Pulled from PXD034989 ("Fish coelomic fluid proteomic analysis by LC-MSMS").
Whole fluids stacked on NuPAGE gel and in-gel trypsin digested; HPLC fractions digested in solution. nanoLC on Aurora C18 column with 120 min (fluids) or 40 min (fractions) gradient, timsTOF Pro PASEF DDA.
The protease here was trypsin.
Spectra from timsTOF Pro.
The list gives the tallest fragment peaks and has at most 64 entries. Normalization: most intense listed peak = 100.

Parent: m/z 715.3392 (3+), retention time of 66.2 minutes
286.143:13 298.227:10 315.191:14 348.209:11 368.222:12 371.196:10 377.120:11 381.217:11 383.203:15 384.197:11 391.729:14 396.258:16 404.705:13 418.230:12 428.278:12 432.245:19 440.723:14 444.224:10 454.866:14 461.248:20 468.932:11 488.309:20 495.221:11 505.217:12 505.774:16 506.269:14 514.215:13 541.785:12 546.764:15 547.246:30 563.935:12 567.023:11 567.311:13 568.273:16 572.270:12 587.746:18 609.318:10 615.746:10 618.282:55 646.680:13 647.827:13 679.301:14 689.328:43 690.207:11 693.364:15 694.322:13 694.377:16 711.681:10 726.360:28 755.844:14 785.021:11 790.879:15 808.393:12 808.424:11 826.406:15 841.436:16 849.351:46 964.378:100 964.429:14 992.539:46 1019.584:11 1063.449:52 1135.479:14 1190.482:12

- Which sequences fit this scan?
  - EWKPAVDLAAVDC[+57.0215]AAEENR [firm]

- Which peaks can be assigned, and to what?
  internal KPAV	396.258
b7-H2O^2	404.705
b3	444.224
b8-H2O^2	461.248
b9^2	505.774
y4	547.246
internal PAVDLA	567.311
y5	618.282
y6	689.328
b6-H2O	693.364
b15-NH3^2	790.879
b7-H2O	808.393
b7	826.406
y7	849.351
y8	964.378
y9	1063.449

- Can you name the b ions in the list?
  b3, b7 and b9.

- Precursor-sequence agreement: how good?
  The mass error is -2.2 ppm, as the calculated m/z is 715.3407.